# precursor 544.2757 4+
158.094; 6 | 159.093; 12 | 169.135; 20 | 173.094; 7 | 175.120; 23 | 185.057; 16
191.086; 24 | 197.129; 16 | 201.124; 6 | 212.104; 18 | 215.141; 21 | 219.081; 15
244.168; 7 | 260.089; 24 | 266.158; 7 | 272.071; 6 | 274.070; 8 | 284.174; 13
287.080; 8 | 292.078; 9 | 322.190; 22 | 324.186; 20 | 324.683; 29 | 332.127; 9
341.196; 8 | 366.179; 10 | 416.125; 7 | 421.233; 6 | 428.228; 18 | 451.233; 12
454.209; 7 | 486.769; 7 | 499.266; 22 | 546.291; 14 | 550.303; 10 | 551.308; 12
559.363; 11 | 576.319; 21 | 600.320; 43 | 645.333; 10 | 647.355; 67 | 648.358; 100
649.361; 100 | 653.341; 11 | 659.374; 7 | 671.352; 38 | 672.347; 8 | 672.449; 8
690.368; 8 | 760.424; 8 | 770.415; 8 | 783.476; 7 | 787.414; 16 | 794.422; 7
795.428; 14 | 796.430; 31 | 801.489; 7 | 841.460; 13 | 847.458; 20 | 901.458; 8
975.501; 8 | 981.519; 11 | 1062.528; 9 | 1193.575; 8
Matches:
1) MSGDLNPLHIDPNVATASGHK - 0.99
PTMs: none
Chemical formula: C92H148N28O31S
Mass error: +6.9 ppm
Explained intensity: 25%
Bond coverage: 9 of 20
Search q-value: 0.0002
Protein match: Peroxisomal multifunctional enzyme type 2 (101745499, A0A8R2AN00)
Marked peaks: 284.174 [y2], 341.196 [y3], 428.228 [y4], 499.266 [y5], 600.320 [y6], 671.352 [y7], 770.415 [y8], 981.519 [y10], 219.081 [b2], 1193.575 [b11], 653.341 [y7-18], 191.086 [a2], 260.089 [internal-SGD], 366.179 [internal-HID], 576.319 [internal-PLHID]

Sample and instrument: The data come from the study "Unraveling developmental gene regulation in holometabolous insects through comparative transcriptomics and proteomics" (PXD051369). The sample was sourced from Bombyx mori. For digestion, trypsin was used. Mass spectrometer: Orbitrap Exploris 480. Fragmentation method: HCD.